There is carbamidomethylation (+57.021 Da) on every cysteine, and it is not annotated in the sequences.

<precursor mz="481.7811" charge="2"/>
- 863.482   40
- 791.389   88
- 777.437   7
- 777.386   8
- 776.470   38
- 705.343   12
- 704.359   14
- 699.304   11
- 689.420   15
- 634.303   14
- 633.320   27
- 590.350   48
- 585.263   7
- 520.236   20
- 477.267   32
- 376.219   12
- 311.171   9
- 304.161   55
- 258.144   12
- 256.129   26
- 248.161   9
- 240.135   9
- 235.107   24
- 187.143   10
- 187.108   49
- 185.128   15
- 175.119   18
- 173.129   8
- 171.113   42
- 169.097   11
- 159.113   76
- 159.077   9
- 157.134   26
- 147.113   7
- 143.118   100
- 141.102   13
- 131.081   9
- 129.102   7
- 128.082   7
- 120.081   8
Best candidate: VSSVITGATK
Confidence: 99%
Not ruled out: none found
Molecular formula: C41H75N11O15
Calculated monoisotopic mass: 961.5444 Da
Error: +3.4 ppm
Explained intensity: 35%
Bonds covered: 8 of 9
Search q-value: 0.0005
Species: Marchantia polymorpha
Measured neutral mass: 961.548 Da
Order taken from the database: G7-A8
Marked peaks:
mz,ion
147.113,y1
248.161,y2
376.219,y4
477.267,y5
590.350,y6
689.420,y7
863.482,y9
187.108,b2
129.102,y1-H2O
169.097,b2-H2O
256.129,b3-H2O
159.113,a2

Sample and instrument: The sample material stems from Marchantia polymorpha. The proteins had been digested by trypsin. The peptide ions were fragmented by HCD; the mass spectrometer was Q Exactive Plus.